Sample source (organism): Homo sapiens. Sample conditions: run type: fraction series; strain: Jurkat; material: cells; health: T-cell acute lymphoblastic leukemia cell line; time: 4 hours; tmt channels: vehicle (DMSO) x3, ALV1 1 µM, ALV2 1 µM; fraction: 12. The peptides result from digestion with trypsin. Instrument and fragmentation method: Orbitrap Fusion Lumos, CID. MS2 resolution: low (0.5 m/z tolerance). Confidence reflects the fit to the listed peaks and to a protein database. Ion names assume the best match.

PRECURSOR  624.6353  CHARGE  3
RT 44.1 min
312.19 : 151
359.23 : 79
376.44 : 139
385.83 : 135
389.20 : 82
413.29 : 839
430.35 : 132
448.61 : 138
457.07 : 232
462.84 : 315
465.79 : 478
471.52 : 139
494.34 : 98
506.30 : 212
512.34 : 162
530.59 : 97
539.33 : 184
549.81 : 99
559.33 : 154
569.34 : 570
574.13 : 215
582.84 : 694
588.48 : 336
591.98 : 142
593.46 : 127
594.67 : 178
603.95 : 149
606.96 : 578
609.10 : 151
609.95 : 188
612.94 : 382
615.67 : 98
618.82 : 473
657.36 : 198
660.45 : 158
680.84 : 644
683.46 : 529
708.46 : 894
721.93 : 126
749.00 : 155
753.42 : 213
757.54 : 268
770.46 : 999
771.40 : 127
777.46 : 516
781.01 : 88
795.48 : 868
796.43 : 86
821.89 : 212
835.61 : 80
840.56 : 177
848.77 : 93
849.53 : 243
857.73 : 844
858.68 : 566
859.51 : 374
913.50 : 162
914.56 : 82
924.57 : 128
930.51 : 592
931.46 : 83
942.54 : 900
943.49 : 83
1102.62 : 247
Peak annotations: 312.19 y2 +HR; 413.29 y3 +T; 512.34 y4 +V; 569.34 y5 +G; 683.46 y6 +N; 770.46 y7 +S; 385.83 y7(2+); 930.51 y8 +C[+57.0215]; 465.79 y8(2+); 539.33 y9(2+) +F; 582.84 y10(2+) +S; 430.35 b2 +[+229.1629]-VT; 593.46 b3 +Y; 708.46 b4 +D; 795.48 b5 +S; 942.54 b6 +F; 1102.62 b7 +C[+57.0215]; 680.84 b10(2+) +SNG; 781.01 b12(2+) +VT; 849.53 b13(2+) +H; 494.34 y4-H2O; 753.42 y7-NH3; 913.50 y8-NH3; 777.46 b5-H2O; 924.57 b6-H2O; 840.56 b13-H2O(2+); 618.82 parent-H2O(3+); 771.40 y7 13C; 796.43 b5 13C; 931.46 y8 13C; 943.49 b6 13C
Putative peptide: [+229.1629]-VTYDSFC[+57.0215]SNGVTHR - very high
Modifications: a TMT 6/10/11-plex tag on the N-terminus and carbamidomethylation on C7
Elemental formula: C77[13C]4H123N22[15N]O26S
Share of listed intensity explained: 62%
Bonds covered: 12 of 13
Source protein: Integrin beta-2 (ITGB2, P05107)
Residues: 380-393
Species: Homo sapiens
Stretches of unproven order: V1-T2